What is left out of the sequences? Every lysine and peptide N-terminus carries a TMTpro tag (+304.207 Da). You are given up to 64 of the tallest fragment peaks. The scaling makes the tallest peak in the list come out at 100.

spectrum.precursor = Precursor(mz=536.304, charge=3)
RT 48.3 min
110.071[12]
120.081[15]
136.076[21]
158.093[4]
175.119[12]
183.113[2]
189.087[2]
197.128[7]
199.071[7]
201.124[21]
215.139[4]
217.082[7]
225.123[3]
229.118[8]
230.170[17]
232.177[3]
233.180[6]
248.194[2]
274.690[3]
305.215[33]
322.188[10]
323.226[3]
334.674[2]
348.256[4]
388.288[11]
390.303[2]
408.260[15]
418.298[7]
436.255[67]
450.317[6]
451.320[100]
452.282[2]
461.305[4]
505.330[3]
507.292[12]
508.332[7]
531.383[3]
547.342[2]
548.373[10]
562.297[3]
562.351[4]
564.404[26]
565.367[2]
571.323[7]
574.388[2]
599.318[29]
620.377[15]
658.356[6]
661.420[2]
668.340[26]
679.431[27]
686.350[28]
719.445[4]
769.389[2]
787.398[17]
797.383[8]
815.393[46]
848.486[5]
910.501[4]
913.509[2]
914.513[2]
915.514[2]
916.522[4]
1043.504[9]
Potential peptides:
  MYSEIDIK [confident, 99%]
Modified residues: only the fixed ones | Elemental formula: C60[13C]14H121N11[15N]4O21S | Intensity explained: 69% | Cleavages seen: 7 of 7 | Protein: 116 kDa U5 small nuclear ribonucleoprotein component (EFTUD2, Q15029) | Organism: Homo sapiens | Precursor neutral mass: 1605.890 Da | Order not fixed by the main ion series: none
Fragment ions:
451.320,y1 +K
564.404,y2 +I
679.431,y3 +D
436.255,b1 +M
599.318,b2 +Y
686.350,b3 +S
815.393,b4 +E
1043.504,b6 +ID
661.420,y3-H2O
452.282,y5-H2O++
668.340,b3-H2O
797.383,b4-H2O
408.260,a1
571.323,a2
658.356,a3
787.398,a4
189.087,SE-CO internal
199.071,SE-H2O internal
201.124,ID-CO internal
217.082,SE internal
229.118,ID internal
136.076,imm Y
305.215,cleaved tag

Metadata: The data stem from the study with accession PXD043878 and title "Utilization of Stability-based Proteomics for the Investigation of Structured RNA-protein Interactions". The origin of the sample is Homo sapiens. Proteolytic enzyme: trypsin. How were the spectra acquired? On Orbitrap Exploris 480, using HCD.